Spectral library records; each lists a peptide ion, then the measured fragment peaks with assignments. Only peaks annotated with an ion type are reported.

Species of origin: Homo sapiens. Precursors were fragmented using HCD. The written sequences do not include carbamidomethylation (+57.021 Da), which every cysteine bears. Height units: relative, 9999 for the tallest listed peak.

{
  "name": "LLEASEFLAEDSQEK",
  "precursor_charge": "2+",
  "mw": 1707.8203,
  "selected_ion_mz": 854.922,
  "mzs": [120.08, 129.10, 147.12, 199.07, 199.18, 201.09, 215.14, 217.09, 227.18, 243.14, 258.15, 270.11, 276.16, 288.12, 314.18, 356.22, 364.16, 404.22, 427.26, 491.25, 514.29, 606.28, 625.33, 677.32, 717.31, 735.32, 790.41, 806.36, 919.45, 1066.52, 1178.54, 1195.56, 1282.59, 1353.64, 1464.67, 1465.65, 1482.68],
  "intensities": [1459, 698, 842, 435, 9472, 989, 1533, 357, 7192, 1947, 669, 1326, 416, 803, 1236, 3330, 431, 998, 1164, 3418, 350, 3283, 381, 695, 716, 3591, 798, 9999, 6132, 5854, 701, 2849, 4279, 3217, 394, 364, 2939],
  "assignment": ["imm F", "y1-H2O", "y1", "internal SE-H2O", "a2", "internal EA", "internal LE-CO", "internal SE", "b2", "internal LE", "y2-H2O", "internal EAS-H2O", "y2", "internal EAS", "internal LEA", "b3", "internal SEF", "y3", "b4", "y4", "b5", "y5", "b6-H2O", "y12++", "y6-H2O", "y6", "b7", "y7", "y8", "y9", "y10-NH3", "y10", "y11", "y12", "y13-H2O", "y13-NH3", "y13"]
}
Confidence: 99%

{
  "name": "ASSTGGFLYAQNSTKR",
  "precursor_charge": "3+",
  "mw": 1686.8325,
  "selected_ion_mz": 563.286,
  "mzs": [120.08, 131.08, 136.08, 141.07, 159.08, 161.09, 171.08, 175.12, 189.09, 200.10, 216.10, 228.10, 262.12, 318.18, 329.15, 358.69, 363.17, 375.20, 402.72, 404.26, 476.25, 484.25, 491.29, 540.79, 605.34, 614.33, 642.84, 671.35, 712.87, 713.37, 716.37, 721.87, 733.40, 765.39, 787.41, 804.43, 808.91, 950.46, 967.50, 1080.58, 1227.65, 1341.69],
  "intensities": [2386, 3444, 2302, 498, 3449, 763, 1032, 2087, 641, 516, 575, 2320, 1990, 827, 538, 593, 784, 823, 1498, 600, 720, 2917, 1655, 3357, 3405, 2112, 3535, 6440, 541, 619, 915, 2990, 4047, 3586, 1069, 9145, 1262, 960, 9999, 3371, 462, 532],
  "assignment": ["imm F", "a2", "imm Y", "b2-H2O", "b2", "internal ST-CO", "internal ST-H2O", "y1", "internal ST", "internal AQ", "internal TGG", "b3-H2O", "internal GGF", "internal GFL", "b4-H2O", "y6-NH3++", "internal YAQ", "internal GGFL", "y7++", "y3", "internal LYAQ", "y8++", "y4", "y9++", "y5", "y10++", "y11++", "y12++", "y13-H2O++", "y13-NH3++", "y6-NH3", "y13++", "y6", "y14++", "y7-NH3", "y7", "y15++", "y8-NH3", "y8", "y9", "y10", "y12"]
}
Confidence: 99%